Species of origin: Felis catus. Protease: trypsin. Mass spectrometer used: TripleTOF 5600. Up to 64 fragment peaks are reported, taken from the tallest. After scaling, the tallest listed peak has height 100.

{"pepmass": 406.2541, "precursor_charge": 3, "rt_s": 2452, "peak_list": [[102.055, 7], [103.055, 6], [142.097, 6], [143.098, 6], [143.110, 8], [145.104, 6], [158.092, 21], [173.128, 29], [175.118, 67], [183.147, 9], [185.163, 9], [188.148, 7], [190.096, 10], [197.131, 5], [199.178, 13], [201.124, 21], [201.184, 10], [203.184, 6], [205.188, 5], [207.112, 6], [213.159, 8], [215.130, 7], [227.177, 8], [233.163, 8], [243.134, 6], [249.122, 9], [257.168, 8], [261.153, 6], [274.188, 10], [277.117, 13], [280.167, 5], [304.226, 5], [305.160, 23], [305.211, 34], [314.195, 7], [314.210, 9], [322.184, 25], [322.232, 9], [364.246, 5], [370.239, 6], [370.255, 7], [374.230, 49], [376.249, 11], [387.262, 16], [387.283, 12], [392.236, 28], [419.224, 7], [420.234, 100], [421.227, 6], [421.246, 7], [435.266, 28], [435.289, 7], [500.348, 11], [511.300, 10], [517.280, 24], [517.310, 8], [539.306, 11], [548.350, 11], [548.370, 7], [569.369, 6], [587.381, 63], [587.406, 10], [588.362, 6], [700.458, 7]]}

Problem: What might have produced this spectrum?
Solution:
  [+304.2054]-DPLSILVR (confidence 0.99)

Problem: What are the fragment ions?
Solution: y1-17 at 158.09, y1 at 175.12, y2 at 274.19, cleaved tag at 305.21, y3-17 at 370.24, y3 at 387.26, a1 at 392.24, b1 at 420.23, y4 at 500.35, b2 at 517.28, y5-18 at 569.37, y5 at 587.38, y6 at 700.46

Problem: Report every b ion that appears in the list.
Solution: b1 and b2.

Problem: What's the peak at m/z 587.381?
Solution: You are looking at y5 at m/z 587.381, which corresponds to the last 5 residues (SILVR), charge 1+.

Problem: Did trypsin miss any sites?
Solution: It has none.